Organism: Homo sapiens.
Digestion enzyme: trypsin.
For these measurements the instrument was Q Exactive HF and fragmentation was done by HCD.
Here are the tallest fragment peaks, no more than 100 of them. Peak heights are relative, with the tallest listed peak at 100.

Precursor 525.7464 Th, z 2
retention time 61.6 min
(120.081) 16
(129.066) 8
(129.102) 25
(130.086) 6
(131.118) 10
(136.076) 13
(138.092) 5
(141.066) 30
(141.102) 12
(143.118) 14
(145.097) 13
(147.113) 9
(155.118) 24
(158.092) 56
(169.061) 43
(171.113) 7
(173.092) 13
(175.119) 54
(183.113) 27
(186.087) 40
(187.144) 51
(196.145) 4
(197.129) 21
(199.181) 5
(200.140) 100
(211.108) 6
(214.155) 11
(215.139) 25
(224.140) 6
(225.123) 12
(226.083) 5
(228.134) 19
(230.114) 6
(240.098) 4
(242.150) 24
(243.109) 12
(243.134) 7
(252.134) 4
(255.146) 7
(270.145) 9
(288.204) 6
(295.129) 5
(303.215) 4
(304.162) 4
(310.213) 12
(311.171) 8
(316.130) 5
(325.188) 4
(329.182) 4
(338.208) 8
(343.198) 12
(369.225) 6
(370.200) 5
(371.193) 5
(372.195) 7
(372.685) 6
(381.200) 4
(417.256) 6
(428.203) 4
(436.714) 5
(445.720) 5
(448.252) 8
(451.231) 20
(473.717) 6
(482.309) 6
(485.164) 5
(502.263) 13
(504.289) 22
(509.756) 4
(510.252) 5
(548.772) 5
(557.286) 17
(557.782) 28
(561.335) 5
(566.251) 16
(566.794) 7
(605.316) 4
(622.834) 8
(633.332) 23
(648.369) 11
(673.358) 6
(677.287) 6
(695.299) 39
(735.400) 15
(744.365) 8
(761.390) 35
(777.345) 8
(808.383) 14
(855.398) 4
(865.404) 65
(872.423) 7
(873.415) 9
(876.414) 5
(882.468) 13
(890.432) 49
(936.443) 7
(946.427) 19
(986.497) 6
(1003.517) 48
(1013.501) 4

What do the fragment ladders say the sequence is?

The precursor appears at m/z 525.7464 with charge 2+; its neutral mass is 1049.478 Da.

y ladder, read from the C-terminal end, beginning with water plus a proton (19.018):
y1 175.119: +156.101 = R
y2 304.162: +129.043 = E
y3 451.231: +147.069 = F
y5 695.299: +244.068 = a gap consistent with D + E
y6 808.383: +113.084 = L/I
y7 865.404: +57.021 = G
y8 936.443: +71.039 = A
What remains between the final y ion and the whole peptide (MH+)? 114.04 = N

Start at 1.007 (a proton) and follow the b series from the N-terminus:
b2 186.087: +185.080 = a gap consistent with A + N, or G + Q
b3 243.109: +57.022 = G

Sequence with mass gaps: NAGL(244.068 Da)FER. I and L are not distinguished.

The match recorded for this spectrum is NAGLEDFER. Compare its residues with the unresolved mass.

244.068 Da is ED, whose residues add up to 244.070.
Peptide mass: 1049.478 Da (calculated).

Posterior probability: 0.99
Peak annotations: y(7) 865.404, a(2) 158.092, y(1) 175.119, b(2)-NH3 169.061, b(2) 186.087, y(5) 695.299, internal AGL 242.150, y(3) 451.231, immonium F 120.081, y(6) 808.383, b(3) 243.109, y(8) 936.443, y(5)-H2O 677.287, internal AGLE 371.193, b(3)-NH3 226.083, y(2) 304.162